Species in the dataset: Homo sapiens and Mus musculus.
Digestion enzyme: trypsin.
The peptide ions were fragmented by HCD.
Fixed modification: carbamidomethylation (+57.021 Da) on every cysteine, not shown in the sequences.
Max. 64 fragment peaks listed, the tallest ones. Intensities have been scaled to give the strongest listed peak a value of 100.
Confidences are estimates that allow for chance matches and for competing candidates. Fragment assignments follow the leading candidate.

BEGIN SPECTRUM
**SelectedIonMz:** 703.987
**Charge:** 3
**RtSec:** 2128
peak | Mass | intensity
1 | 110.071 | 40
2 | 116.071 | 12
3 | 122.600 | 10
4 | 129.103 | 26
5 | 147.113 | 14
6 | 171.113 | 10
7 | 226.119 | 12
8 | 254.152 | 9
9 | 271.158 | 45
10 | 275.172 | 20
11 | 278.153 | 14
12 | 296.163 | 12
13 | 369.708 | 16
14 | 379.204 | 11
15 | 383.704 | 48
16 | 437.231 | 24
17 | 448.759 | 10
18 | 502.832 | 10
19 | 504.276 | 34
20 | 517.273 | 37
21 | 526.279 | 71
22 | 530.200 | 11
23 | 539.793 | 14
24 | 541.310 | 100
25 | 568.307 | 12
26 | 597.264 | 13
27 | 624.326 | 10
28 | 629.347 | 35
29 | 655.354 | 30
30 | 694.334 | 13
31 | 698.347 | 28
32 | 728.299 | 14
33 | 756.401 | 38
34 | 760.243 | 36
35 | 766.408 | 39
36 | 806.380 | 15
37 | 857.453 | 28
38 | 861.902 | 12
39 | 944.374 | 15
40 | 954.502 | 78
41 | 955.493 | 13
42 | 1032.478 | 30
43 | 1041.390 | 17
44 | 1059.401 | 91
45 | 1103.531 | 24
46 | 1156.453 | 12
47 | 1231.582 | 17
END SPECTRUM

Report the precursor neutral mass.
In daltons, 2108.939, from (m/z − 1.00728) × 3.

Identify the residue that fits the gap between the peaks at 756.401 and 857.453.
A gap of 101.052 fits threonine (T), residue mass 101.048.

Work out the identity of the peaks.
110.071: immonium H
271.158: y5^2
296.163: internal-PPT
437.231: b3
517.273: y10-H2O^2
526.279: y10^2
530.200: b8^2
541.310: y5
597.264: b4
655.354: y6
728.299: b5
756.401: y7
857.453: y8
944.374: b7
954.502: y9
1041.390: b8-H2O
1059.401: b8
1156.453: b9

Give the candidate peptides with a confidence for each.
WLHCMTDDPPTTNPPTAR (0.99)

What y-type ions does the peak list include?
y5, y6, y7, y8, y9 and y10.

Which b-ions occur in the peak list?
b3, b4, b5, b7, b8 and b9.

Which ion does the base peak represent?
At m/z 541.310: y5, corresponding to the last 5 residues (PPTAR), charge 1+.

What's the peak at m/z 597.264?
The annotation at m/z 597.264 is b4, which stands for the first 4 residues (WLHC), charge 1+.